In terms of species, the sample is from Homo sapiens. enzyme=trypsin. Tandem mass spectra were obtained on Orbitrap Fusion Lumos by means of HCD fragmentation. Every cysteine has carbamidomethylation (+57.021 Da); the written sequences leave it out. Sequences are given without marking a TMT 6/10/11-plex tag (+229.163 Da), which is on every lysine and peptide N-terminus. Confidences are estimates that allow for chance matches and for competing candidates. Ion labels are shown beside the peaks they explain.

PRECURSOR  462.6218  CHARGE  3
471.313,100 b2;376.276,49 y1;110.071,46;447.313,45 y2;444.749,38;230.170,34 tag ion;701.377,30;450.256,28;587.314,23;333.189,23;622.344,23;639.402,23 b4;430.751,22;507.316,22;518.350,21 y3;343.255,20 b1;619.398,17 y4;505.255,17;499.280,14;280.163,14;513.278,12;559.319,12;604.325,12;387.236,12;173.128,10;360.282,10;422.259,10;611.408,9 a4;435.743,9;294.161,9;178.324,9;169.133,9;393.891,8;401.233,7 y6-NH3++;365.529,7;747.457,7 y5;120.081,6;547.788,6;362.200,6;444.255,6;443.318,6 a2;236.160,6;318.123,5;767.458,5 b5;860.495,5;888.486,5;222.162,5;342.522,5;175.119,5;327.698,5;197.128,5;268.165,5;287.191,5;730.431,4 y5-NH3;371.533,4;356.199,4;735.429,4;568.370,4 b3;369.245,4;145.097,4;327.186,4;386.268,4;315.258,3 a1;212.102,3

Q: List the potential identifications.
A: LQPAQTAAK - near certain, 99%

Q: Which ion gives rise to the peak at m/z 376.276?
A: At m/z 376.276: y1, corresponding to the last residue (K), charge 1+.

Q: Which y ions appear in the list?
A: y1, y2, y3, y4 and y5.